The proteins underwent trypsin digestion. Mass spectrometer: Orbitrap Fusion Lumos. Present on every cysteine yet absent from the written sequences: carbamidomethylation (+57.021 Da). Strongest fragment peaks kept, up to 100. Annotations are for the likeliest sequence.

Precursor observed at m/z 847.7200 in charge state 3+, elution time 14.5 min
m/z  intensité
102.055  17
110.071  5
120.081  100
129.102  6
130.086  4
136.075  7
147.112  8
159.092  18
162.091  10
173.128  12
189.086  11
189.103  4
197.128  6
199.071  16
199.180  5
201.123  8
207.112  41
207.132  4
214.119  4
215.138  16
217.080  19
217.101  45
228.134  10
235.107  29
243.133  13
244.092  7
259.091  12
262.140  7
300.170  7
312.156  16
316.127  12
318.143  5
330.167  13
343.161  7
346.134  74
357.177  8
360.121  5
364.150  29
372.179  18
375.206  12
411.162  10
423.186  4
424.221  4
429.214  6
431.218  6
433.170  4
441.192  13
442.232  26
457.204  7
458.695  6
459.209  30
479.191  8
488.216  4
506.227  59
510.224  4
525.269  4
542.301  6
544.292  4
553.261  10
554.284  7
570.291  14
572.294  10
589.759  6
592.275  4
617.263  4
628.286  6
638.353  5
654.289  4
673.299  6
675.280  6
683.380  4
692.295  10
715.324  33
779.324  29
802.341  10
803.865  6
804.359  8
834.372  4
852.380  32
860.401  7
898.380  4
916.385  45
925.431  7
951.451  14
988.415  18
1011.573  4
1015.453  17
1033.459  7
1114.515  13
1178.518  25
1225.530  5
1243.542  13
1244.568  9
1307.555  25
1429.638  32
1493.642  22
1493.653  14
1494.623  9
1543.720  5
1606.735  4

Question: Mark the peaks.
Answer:
imm(F)	120.081
b(3)-H2O+	346.134
y(4)+	506.227
b(2)-H2O+	217.101
y(8)+	916.385
a(2)+	207.112
y(7)-CH4SO+	715.324
y(12)-CH4SO+	1429.638
y(8)-CH4SO+	852.380
internal ELSE	459.209
b(3)+	364.150
y(7)+	779.324
b(2)+	235.107
y(4)-CH4SO+	442.232
y(11)+	1307.555
y(10)+	1178.518
y(12)+	1493.642
internal SE	217.080
imm(W)	159.092
internal EEL	372.179
imm(E)	102.055
y(9)+	1015.453
internal SE-H2O	199.071
internal SEL-H2O	312.156
internal EL-CO	215.138
y(9)-CH4SO+	951.451
y(10)-CH4SO+	1114.515
internal SEL	330.167
internal EL	243.133
internal WE	316.127
internal LS-CO	173.128
internal EE	259.091
internal SE-CO	189.086
internal HSGE	411.162
y(6)+	692.295
internal LS	201.123
internal WEY	479.191
y(1)+	147.112
y(2)+	262.140
imm(Y)	136.075
b(15)++	925.431
internal LW	300.170
y(14)++	860.401
y(1)-H2O+	129.102
y(10)++	589.759
y(13)++	803.865
internal LWE	429.214
y(8)++	458.695
internal ELLW	542.301
imm(H)	110.071
internal PM(ox)D	360.121
y(5)++	318.143
y(4)-H2O+	488.216
internal LWEY	592.275
y(8)-H2O+	898.380
y(1)-NH3+	130.086
y(13)+	1606.735
y(5)-H2O+	617.263
y(11)++	654.289

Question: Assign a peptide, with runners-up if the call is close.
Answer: FSELSEELLWEYVHSGEPM(ox)DK
Reliability: almost certain, 99%

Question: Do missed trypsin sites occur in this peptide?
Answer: There are none.

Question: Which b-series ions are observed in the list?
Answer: b2, b3 and b15.

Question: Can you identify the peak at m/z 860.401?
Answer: The signal at m/z 860.401 corresponds to y(14)++, namely the last 14 residues (LLWEYVHSGEPMDK), charge 2+.

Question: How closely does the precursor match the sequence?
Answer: Using the theoretical m/z of 847.7212, one obtains an error of -1.4 ppm.